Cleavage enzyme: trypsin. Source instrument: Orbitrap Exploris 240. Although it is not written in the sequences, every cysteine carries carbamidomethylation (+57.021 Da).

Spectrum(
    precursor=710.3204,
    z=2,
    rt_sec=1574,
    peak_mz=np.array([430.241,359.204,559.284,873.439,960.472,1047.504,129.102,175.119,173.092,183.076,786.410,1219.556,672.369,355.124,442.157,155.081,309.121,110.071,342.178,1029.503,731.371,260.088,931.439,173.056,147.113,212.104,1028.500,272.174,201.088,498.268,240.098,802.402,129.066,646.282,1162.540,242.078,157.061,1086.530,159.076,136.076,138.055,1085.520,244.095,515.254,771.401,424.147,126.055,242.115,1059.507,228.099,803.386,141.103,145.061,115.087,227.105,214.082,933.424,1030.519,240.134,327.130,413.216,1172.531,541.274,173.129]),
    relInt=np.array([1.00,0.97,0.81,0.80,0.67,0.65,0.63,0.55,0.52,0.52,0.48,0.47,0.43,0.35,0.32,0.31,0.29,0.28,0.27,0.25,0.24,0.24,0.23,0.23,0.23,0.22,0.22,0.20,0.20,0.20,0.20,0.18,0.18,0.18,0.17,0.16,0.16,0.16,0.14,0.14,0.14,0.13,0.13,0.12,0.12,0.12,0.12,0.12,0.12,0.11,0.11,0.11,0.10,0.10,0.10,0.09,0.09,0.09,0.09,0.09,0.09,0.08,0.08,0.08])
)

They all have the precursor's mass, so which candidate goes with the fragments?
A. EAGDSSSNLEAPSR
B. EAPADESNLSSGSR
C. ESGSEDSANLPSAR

Choice A (EAGDSSSNLEAPSR). b and y ions that find a matching peak: 12 for A, 3 for B and 3 for C.

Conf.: high
Ions assigned:
m/z 430.24: y4
m/z 359.20: y3
m/z 559.28: y5
m/z 873.44: y8
m/z 960.47: y9
m/z 1047.50: y10
m/z 175.12: y1
m/z 173.09: a2
m/z 183.08: b2-H2O
m/z 786.41: y7
m/z 1219.56: y12
m/z 672.37: y6
m/z 355.12: b4-H2O
m/z 442.16: b5-H2O
m/z 342.18: y3-NH3
m/z 1029.50: y10-H2O
m/z 260.09: int GDS
m/z 173.06: int GD
m/z 201.09: b2
m/z 240.10: b3-H2O
m/z 129.07: int AG
m/z 1162.54: y11
m/z 242.08: int GDS-H2O
m/z 244.10: int AGD
m/z 515.25: y10-H2O++
m/z 145.06: int GD-CO
m/z 413.22: y4-NH3
m/z 541.27: y5-H2O